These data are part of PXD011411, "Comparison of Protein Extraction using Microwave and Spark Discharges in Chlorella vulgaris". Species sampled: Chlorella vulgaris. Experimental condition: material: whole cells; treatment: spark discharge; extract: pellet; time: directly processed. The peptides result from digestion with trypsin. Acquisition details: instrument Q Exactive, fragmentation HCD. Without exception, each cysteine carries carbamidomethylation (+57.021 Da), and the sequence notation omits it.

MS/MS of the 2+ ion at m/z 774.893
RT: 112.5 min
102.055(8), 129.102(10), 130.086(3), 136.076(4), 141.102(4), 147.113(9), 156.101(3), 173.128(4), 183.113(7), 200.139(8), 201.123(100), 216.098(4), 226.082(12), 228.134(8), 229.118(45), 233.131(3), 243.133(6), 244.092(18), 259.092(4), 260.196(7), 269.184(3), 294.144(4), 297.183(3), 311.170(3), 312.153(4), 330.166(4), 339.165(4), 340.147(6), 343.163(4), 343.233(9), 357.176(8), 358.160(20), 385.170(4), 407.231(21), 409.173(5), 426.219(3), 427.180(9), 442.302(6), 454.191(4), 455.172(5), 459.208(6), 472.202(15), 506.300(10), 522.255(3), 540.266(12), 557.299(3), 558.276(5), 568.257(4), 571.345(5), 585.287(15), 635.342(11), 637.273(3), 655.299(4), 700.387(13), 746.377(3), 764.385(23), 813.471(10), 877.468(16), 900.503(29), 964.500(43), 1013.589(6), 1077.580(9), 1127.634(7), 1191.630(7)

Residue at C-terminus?
The residue is lysine (K).

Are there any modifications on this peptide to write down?
Yes. Present: oxidation on M11.

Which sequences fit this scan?
1. DLENLSIEEVM[+15.9949]LK - very high

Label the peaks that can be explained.
201.12 = a2, 229.12 = b2, 964.50 = y8, 900.50 = y8-CH4SO, 764.39 = y6, 407.23 = y3, 358.16 = b3, 244.09 = internal EN, 877.47 = y7, 472.20 = b4, 585.29 = b5, 700.39 = y6-CH4SO, 226.08 = internal EN-H2O, 635.34 = y5, 129.10 = y1-H2O, 813.47 = y7-CH4SO, 506.30 = y4, 1077.58 = y9, 343.23 = y3-CH4SO, 147.11 = y1, 357.18 = internal LEN, 200.14 = internal NL-CO, 228.13 = internal NL, 102.06 = E immonium, 1191.63 = y10, 260.20 = y2, 1127.63 = y10-CH4SO, 340.15 = b3-H2O, 1013.59 = y9-CH4SO, 442.30 = y4-CH4SO, 243.13 = internal LE, 459.21 = internal SIEE, 455.17 = b4-NH3, 571.35 = y5-CH4SO, 339.17 = internal LEN-H2O, 454.19 = b4-H2O, 330.17 = a3, 259.09 = internal EE, 568.26 = b5-NH3, 216.10 = internal EN-CO, 746.38 = y6-H2O, 130.09 = y1-NH3

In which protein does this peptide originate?
Superoxide dismutase (D9Q98_003245, A0A9D4YZ89), residues 79 to 91.

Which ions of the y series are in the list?
y1, y2, y3, y4, y5, y6, y7, y8, y9 and y10.

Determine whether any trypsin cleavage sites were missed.
There are none.

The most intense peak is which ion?
Assignment for m/z 201.123: a2, i.e. the first 2 residues (DL), charge 1+, minus CO.